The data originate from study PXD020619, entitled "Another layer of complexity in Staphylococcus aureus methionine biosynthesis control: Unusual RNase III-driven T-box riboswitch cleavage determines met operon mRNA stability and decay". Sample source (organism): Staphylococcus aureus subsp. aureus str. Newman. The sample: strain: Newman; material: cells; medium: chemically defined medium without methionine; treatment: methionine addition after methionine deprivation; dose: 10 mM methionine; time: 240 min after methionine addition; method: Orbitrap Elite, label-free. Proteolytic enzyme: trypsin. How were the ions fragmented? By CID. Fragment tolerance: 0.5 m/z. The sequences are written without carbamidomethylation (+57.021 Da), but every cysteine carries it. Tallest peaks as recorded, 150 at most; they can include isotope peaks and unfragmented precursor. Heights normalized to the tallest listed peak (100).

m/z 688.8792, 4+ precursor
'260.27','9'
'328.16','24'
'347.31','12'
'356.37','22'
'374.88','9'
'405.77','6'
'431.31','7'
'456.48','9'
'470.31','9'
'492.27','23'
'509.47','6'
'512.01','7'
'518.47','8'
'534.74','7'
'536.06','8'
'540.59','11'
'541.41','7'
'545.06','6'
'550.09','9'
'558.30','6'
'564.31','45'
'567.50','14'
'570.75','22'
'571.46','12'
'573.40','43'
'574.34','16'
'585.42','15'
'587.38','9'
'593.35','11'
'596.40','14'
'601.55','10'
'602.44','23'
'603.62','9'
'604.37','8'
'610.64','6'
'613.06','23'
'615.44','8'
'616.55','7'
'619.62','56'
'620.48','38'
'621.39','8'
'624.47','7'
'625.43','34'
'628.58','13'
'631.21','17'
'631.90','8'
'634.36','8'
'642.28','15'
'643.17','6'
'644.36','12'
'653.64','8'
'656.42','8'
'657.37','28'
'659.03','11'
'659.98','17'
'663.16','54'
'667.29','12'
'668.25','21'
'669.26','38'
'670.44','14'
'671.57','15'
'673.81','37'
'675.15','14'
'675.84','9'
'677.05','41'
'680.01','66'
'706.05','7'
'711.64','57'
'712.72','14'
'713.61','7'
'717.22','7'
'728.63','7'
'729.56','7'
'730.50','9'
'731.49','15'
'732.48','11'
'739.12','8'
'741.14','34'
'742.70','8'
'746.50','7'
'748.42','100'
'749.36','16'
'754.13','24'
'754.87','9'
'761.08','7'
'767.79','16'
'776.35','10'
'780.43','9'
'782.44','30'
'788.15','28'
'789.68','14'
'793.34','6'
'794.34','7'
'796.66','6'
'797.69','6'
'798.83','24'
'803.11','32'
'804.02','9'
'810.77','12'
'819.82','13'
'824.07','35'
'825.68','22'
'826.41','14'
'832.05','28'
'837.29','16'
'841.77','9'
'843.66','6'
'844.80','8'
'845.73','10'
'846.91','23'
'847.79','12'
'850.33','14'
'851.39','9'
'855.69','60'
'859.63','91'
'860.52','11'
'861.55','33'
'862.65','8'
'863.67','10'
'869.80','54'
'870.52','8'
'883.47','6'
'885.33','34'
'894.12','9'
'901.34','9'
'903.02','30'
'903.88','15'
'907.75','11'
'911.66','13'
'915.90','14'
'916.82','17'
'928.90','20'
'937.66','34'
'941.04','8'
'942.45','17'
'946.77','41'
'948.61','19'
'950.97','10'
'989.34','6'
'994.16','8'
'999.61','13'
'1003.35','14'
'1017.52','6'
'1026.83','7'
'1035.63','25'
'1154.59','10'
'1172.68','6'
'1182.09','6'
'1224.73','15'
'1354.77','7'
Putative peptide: LVDKLQVHDKEIDLASSLQQTMLK (very high, 99%)
Modified residues: none | Precursor mass error: +1.3 ppm | Share of listed intensity explained: 28% | Bond coverage: 14 of 23 | Protein: Sigma factor sigB regulation protein (rsbU, A0A0H3KE27) | Residues: 87-110 | Protein's organism: Staphylococcus aureus
Fragment ions: 748.42 y6 | 859.63 b15^2 | 869.80 b23^3 | 573.40 b15^3 | 946.77 b17^2 | 669.26 b18^3 | 824.07 b14^2 | 937.66 b17-18^2 | 861.55 y7 | 903.02 b16^2 | 1035.63 y9 | 328.16 b3 | 492.27 y4 | 668.25 y12^2 | 948.61 y8 | 749.36 y6+i | 767.79 b13^2 | 1003.35 b18^2 | 456.48 b4 | 260.27 y2 | 653.64 b11^2 | 518.47 y9^2 | 862.65 y7+i | 431.31 y7^2 | 796.66 b7 | 1017.52 y9-18